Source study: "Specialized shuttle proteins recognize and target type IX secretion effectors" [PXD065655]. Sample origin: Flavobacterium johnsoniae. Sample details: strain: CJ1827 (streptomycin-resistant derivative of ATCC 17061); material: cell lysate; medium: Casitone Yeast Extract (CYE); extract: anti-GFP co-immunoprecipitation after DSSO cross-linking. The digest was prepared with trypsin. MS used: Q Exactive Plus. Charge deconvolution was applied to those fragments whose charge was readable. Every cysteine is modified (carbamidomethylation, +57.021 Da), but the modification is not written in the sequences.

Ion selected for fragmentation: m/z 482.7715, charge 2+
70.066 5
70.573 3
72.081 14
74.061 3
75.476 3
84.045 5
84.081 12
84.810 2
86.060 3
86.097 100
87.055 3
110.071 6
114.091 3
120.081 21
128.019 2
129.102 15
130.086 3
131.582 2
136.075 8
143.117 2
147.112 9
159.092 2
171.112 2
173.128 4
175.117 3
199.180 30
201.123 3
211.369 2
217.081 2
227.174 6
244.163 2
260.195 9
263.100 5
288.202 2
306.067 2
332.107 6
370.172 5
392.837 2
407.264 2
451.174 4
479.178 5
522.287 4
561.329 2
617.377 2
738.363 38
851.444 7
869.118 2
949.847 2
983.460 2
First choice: IISEDFLK [99%]
Elemental formula: C45H73N9O14 | Theoretical neutral mass: 963.5277 Da | Precursor mass error: +0.8 ppm | Taxon: Flavobacterium johnsoniae | Stretches of unproven order: S3-E4
Fragment annotation: y1 147.112; y2 260.195; y3 407.264; y4 522.287; y6 738.363; y7 851.444; b2 227.174; y1-18 129.102; y1-17 130.086; a2 199.180; int IS-28 173.128; int IS 201.123; int SE 217.081; int DF 263.100; int SED 332.107; int SEDF 479.178; immonium E-18 84.045; immonium K-17 84.081; immonium L/I 86.097; immonium F 120.081